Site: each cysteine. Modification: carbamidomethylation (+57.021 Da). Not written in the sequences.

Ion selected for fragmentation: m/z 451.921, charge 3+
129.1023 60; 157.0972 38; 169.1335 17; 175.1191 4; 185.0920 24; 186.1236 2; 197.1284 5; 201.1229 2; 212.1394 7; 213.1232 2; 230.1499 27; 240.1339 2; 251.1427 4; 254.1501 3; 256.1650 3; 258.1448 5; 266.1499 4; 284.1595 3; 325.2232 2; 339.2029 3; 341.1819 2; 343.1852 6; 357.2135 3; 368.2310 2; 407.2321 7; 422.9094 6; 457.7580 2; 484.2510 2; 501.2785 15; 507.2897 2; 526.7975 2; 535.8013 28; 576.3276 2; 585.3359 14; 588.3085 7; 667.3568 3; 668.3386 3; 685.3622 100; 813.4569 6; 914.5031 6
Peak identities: {"y1": 175.1191, "y4": 501.2785, "y4(2+)": 251.1427, "y5": 588.3085, "y6": 685.3622, "y6(2+)": 343.1852, "y7": 813.4569, "y7(2+)": 407.2321, "y8": 914.5031, "y8(2+)": 457.7580, "y9(2+)": 507.2897, "y10(2+)": 535.8013, "y11(2+)": 585.3359, "y12(3+)": 422.9094, "b2": 185.0920, "b3": 284.1595, "b4": 341.1819, "y4-NH3": 484.2510, "y6-H2O": 667.3568, "y6-NH3": 668.3386, "y10-H2O(2+)": 526.7975, "y11-H2O(2+)": 576.3276, "b3-H2O": 266.1499, "a2": 157.0972, "a3": 256.1650, "int. PV-CO": 169.1335, "int. PV": 197.1284, "int. VT": 201.1229, "int. TK-H2O": 212.1394, "int. TK": 230.1499, "int. GVT-H2O": 240.1339, "int. PVG": 254.1501, "int. GVT": 258.1448, "int. VGVT": 357.2135}
Peptide call: SPVGVTKPSPQTR (99%)
Calculated monoisotopic mass: 1352.7412 Da; Intensity explained: 84%; Backbone bonds with an ion: 10 of 12

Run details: The sample is from Homo sapiens. Sample conditions: material: ejaculated spermatozoa. enzyme=trypsin. Precursors were fragmented using HCD.